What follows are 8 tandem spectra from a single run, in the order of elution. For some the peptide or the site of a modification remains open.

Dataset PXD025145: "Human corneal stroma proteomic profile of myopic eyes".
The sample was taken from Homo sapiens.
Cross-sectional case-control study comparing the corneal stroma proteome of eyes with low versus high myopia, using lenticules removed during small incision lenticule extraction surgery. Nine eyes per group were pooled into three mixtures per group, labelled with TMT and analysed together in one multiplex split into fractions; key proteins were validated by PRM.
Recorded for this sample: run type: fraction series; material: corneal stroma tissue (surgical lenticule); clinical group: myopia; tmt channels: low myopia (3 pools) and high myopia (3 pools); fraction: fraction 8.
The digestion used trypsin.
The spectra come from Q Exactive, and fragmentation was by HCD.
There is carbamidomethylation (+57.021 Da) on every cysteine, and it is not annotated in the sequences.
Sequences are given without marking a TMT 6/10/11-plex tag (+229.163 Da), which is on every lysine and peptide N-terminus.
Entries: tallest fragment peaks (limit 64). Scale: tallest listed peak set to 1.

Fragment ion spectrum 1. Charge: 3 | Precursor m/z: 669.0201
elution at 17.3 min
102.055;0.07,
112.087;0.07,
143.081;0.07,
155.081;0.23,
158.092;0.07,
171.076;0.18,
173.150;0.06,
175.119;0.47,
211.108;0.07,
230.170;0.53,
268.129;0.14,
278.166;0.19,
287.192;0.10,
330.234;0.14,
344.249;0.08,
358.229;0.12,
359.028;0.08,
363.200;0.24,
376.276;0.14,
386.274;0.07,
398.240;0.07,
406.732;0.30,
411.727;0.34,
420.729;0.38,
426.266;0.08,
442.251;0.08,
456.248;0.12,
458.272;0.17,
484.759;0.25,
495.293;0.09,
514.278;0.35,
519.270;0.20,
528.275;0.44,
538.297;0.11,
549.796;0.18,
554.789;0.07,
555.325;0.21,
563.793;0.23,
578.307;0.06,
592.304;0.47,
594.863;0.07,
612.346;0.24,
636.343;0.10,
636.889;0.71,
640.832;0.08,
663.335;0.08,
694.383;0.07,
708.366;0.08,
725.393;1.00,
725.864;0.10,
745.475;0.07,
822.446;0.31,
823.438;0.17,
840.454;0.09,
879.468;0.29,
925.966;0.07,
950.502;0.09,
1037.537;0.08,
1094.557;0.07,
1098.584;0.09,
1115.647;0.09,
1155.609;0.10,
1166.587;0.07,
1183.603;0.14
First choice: RGPNGEAGSAGPP[Oxidation]GPP[Oxidation]GLR
Assignment confidence: 0.75
Could also be: other (prob. 0.25)
Measured neutral mass: 2004.038 Da
Marked peaks: y1 175.119 | y4 458.272 | y5 555.325 | y5²⁺ 278.166 | y6 612.346 | y7 725.393 | y7²⁺ 363.200 | y8 822.446 | y8²⁺ 411.727 | y9 879.468 | y10 950.502 | y11 1037.537 | y11²⁺ 519.270 | y12 1094.557 | b1 386.274 | b6 840.454 | b6²⁺ 420.729 | b7²⁺ 456.248 | b8²⁺ 484.759 | b9²⁺ 528.275 | b10²⁺ 563.793 | b11 1183.603 | b11²⁺ 592.304 | b12²⁺ 640.832 | b14²⁺ 725.864 | y1-NH3 158.092 | y5-NH3 538.297 | y7-NH3 708.366 | b2-NH3 426.266 | b5-NH3 694.383 | b10-H2O²⁺ 554.789 | a11 1155.609 | int P[Oxidation]G-CO 143.081 | int GP 155.081 | int P[Oxidation]G 171.076 | int PP[Oxidation] 211.108 | int GPP[Oxidation] 268.129 | Imm-E 102.055 | Imm-R-NH3 112.087 | tag ion 230.170

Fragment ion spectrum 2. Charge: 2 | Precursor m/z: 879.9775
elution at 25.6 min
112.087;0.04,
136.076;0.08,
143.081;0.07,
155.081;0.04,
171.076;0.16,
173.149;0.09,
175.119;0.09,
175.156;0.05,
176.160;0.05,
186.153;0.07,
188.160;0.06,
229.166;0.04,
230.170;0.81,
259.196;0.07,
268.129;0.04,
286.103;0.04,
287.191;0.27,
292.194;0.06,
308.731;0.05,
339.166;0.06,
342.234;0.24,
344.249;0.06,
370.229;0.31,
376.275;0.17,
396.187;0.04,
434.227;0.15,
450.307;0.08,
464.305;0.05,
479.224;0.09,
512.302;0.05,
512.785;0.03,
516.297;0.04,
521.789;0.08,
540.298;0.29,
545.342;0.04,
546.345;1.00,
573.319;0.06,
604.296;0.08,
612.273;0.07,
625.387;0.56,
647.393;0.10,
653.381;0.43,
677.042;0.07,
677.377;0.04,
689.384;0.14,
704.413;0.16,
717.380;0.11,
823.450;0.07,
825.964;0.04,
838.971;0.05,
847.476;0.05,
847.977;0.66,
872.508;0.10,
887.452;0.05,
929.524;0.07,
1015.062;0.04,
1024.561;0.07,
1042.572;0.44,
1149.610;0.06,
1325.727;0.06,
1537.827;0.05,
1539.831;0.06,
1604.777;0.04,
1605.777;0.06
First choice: GM[Oxidation]P[Oxidation]GLP[Oxidation]GPAGTP[Oxidation]GK
Assignment confidence: 0.75
Could also be: other (prob. 0.25)
Measured neutral mass: 1757.940 Da
Marked peaks: y1 376.275 | y3 546.345 | y4 647.393 | y5 704.413 | y7 872.508 | y8 929.524 | y9 1042.572 | y9²⁺ 521.789 | y12 1325.727 | b1 287.191 | b2 434.227 | b4 604.296 | b5 717.380 | b7 887.452 | y9-H2O 1024.561 | y9-H2O²⁺ 512.785 | b2-CH4SO 370.229 | b4-CH4SO 540.298 | b5-CH4SO 653.381 | b7-CH4SO 823.450 | b11-CH4SO 1149.610 | a1 259.196 | a5 689.384 | precursor-CH4SO²⁺ 847.977 | int P[Oxidation]GP 268.129 | int P[Oxidation]GPA 339.166 | int P[Oxidation]GPAG 396.187 | tag ion 230.170

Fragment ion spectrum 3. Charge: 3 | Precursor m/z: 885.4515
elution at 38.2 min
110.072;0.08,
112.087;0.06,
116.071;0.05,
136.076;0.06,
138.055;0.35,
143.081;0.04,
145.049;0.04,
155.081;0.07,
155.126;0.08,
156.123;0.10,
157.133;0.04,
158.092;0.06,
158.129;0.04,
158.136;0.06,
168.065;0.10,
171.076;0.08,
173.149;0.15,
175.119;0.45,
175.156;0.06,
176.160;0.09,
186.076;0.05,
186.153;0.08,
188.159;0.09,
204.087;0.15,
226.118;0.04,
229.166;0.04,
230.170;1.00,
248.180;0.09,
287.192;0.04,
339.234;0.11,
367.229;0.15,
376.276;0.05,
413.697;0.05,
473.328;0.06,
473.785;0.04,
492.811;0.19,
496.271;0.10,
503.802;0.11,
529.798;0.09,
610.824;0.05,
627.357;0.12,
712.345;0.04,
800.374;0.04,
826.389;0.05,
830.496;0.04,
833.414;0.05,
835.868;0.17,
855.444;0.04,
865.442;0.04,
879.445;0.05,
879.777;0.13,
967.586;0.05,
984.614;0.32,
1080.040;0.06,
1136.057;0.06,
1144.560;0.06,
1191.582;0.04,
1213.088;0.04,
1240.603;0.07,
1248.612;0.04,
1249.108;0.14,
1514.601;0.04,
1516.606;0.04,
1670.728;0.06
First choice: HESENLYSIACDKPQQVR with a sodium ion in place of a proton (+21.982 Da); the site is not settled
Assignment confidence: 0.40
Could also be: other (prob. 0.60)
Measured neutral mass: 2653.333 Da
Marked peaks: y1 175.119 | y5 627.357 | y6 984.614 | y6²⁺ 492.811 | y16²⁺ 1080.040 | y17²⁺ 1144.560 | b1 367.229 | b2 496.271 | b4 712.345 | b5 826.389 | b5²⁺ 413.697 | b12 1670.728 | b12²⁺ 835.868 | y1-NH3 158.092 | y6-NH3 967.586 | y17-NH3²⁺ 1136.057 | a1 339.234 | precursor-H2O³⁺ 879.445 | precursor-NH3³⁺ 879.777 | Imm-H 110.072 | Imm-R-NH3 112.087 | Imm-Y 136.076 | tag ion 230.170

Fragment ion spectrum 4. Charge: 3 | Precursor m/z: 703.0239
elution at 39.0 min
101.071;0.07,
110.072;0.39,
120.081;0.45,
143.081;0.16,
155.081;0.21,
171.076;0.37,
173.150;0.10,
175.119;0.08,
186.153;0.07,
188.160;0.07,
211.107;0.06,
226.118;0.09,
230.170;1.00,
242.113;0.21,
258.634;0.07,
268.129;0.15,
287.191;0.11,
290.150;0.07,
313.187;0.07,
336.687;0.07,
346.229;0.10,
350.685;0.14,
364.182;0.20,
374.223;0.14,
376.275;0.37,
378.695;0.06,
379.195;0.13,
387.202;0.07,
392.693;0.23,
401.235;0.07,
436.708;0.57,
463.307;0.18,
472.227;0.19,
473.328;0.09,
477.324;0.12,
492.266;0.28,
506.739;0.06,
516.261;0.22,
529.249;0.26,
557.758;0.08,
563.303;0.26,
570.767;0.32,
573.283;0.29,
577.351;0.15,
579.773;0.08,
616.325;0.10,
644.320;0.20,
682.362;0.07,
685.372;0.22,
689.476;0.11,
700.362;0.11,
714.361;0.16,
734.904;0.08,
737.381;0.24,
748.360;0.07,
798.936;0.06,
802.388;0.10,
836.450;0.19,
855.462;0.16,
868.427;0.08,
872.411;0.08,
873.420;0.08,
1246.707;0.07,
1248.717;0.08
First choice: FN[Deamidated]AHGDANTIVCNSK
Assignment confidence: 0.98
Explained intensity: 51%; Measured neutral mass: 2106.050 Da; Stretches of unproven order: F1-N2
Marked peaks: y1 376.275 | y2 463.307 | y3 577.351 | y4 737.381 | y5 836.450 | b2 492.266 | b3 563.303 | b4 700.362 | b4²⁺ 350.685 | b5²⁺ 379.195 | b6 872.411 | b6²⁺ 436.708 | b7²⁺ 472.227 | b8²⁺ 529.249 | b9²⁺ 579.773 | b9-H2O²⁺ 570.767 | Imm-H 110.072 | Imm-F 120.081 | tag ion 230.170 | b6 M+1 873.420

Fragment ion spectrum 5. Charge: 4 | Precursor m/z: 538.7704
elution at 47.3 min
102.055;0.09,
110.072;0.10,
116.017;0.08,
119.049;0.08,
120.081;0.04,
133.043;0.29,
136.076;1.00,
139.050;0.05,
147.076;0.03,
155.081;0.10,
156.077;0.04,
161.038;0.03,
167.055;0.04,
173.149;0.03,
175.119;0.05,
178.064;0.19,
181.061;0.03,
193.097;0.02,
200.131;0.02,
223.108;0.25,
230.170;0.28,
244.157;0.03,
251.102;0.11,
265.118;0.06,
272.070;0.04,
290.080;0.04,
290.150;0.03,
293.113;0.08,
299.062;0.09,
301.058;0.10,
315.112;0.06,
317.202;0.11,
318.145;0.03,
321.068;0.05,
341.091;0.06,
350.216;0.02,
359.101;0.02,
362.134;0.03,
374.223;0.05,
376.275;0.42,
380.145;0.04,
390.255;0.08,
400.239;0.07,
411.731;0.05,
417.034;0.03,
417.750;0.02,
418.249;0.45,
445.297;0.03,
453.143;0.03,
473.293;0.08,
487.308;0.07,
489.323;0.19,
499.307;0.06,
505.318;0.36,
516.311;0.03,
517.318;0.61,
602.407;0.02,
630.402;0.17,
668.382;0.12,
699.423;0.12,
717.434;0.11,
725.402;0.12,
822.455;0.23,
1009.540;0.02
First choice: STVISYECCPGYEK picked at isotope +1
Assignment confidence: 0.99
Explained intensity: 81%; Measured neutral mass: 2151.052 Da (M+1 peak); Stretches of unproven order: Y6-E7
Marked peaks: y1 376.275 | y2 505.318 | y3 668.382 | y4 725.402 | y5 822.455 | y5²⁺ 411.731 | b1 317.202 | b2 418.249 | b3 517.318 | b4 630.402 | b5 717.434 | b7 1009.540 | y2-H2O 487.308 | y2-H2O²⁺ 244.157 | b2-H2O 400.239 | b3-H2O 499.307 | b5-H2O 699.423 | a2 390.255 | a3 489.323 | a4 602.407 | int PG 155.081 | int SY-CO 223.108 | int SY 251.102 | int YE-CO 265.118 | int EC-H2O 272.070 | int EC 290.080 | int YE 293.113 | int CPG 315.112 | int PGY 318.145 | int CC 321.068 | int SYE-H2O 362.134 | int SYE 380.145 | int YEC 453.143 | Imm-E 102.055 | Imm-C(cam) 133.043 | Imm-Y 136.076 | tag ion 230.170

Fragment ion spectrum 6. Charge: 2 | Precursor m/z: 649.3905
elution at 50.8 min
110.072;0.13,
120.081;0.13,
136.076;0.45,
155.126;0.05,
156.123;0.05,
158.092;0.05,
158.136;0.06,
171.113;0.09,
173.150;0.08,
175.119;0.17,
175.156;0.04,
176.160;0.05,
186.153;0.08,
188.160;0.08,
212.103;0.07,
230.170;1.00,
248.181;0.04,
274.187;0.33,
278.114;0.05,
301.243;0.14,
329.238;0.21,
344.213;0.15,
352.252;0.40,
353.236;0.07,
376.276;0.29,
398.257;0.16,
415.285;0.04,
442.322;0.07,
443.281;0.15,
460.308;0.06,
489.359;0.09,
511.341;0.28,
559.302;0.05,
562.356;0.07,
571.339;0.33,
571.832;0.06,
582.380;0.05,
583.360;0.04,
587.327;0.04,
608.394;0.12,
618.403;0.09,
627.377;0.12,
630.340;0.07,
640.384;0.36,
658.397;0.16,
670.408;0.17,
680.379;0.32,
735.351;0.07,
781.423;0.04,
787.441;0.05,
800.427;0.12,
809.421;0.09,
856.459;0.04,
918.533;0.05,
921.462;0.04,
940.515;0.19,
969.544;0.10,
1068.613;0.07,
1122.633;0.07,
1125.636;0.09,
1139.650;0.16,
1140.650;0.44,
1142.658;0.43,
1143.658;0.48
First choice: VLTDELK + a sodium ion in place of a proton (+21.982 Da) (site open)
Assignment confidence: 0.90
Measured neutral mass: 1296.766 Da
Marked peaks: y1 376.276 | y2 489.359 | y3 640.384 | y5 856.459 | y6 969.544 | b1 329.238 | b2 442.322 | b4 658.397 | b5 809.421 | a1 301.243 | a5 781.423 | tag ion 230.170

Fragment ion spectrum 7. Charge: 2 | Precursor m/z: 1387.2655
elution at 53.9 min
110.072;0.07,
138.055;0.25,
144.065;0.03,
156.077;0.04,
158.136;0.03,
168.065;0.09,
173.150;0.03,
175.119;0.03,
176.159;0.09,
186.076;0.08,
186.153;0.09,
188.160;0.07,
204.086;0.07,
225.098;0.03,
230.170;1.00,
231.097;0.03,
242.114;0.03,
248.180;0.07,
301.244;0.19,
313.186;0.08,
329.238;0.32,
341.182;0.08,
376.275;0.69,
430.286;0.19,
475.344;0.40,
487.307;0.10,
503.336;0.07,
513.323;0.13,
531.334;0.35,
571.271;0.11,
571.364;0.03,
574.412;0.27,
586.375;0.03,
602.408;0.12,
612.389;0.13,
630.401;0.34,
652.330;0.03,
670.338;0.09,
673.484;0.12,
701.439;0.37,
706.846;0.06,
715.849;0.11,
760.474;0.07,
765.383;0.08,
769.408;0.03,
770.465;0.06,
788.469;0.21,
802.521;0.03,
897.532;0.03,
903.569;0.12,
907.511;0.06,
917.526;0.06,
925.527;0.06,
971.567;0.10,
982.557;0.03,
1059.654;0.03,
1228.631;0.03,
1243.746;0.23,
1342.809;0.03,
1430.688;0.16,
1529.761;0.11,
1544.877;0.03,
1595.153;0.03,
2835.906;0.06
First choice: VTTVASHTSDSDVPSGVTEVVVK picked at isotope +1
Assignment confidence: 0.90
Explained intensity: 80%; Measured neutral mass: 2772.516 Da (M+1 peak); Stretches of unproven order: T8-D10, S11-D12, P14-S15, G16-V17
Marked peaks: y1 376.275 | y2 475.344 | y3 574.412 | y4 673.484 | y5 802.521 | y6 903.569 | y8 1059.654 | y10 1243.746 | y11 1342.809 | y13 1544.877 | b1 329.238 | b2 430.286 | b3 531.334 | b4 630.401 | b5 701.439 | b6 788.469 | b7 925.527 | b10 1228.631 | b12 1430.688 | b12²⁺ 715.849 | b13 1529.761 | b13²⁺ 765.383 | b3-H2O 513.323 | b4-H2O 612.389 | b6-H2O 770.465 | b7-H2O 907.511 | b12-H2O²⁺ 706.846 | a1 301.244 | a3 503.336 | a4 602.408 | a6 760.474 | a7 897.532 | int SH 225.098 | int TE 231.097 | int PSG 242.114 | int VPSG 341.182 | int PSGVTE 571.271 | Imm-H 110.072 | tag ion 230.170

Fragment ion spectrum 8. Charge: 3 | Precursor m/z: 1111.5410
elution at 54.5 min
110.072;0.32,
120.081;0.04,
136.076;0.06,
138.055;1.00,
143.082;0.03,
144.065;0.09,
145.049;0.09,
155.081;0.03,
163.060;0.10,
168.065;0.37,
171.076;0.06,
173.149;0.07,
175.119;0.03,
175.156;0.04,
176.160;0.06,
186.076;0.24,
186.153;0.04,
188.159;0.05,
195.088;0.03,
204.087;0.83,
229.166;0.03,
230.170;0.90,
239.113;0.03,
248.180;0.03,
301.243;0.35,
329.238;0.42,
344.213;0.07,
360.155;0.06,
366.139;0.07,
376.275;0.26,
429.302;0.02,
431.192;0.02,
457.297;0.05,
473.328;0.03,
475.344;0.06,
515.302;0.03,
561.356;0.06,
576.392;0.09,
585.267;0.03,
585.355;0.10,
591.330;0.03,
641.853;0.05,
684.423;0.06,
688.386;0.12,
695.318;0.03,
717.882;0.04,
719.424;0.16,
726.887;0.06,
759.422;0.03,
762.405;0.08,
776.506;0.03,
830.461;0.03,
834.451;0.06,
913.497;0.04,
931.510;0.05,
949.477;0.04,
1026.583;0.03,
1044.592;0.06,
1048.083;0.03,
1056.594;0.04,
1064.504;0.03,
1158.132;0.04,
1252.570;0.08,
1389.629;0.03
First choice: VPFDAATLHTSTAMAAQHGMDDDGTGQK picked at isotope +1
Assignment confidence: 0.98
Explained intensity: 46%; Measured neutral mass: 3331.601 Da (M+1 peak); Stretches of unproven order: P2-D4, S11-Q17, G19-M20, G24-T25, G26-Q27
Marked peaks: y1 376.275 | y3 561.356 | y5 719.424 | y6 834.451 | y7 949.477 | y8 1064.504 | y10 1252.570 | y11 1389.629 | y11²⁺ 695.318 | b1 329.238 | b4 688.386 | b5 759.422 | b6 830.461 | b7 931.510 | b8 1044.592 | b9²⁺ 591.330 | b10²⁺ 641.853 | b7-H2O 913.497 | b8-H2O 1026.583 | b12-H2O²⁺ 726.887 | b13-H2O²⁺ 762.405 | a1 301.243 | int PFD 360.155 | int PFDA 431.192 | Imm-H 110.072 | Imm-F 120.081 | tag ion 230.170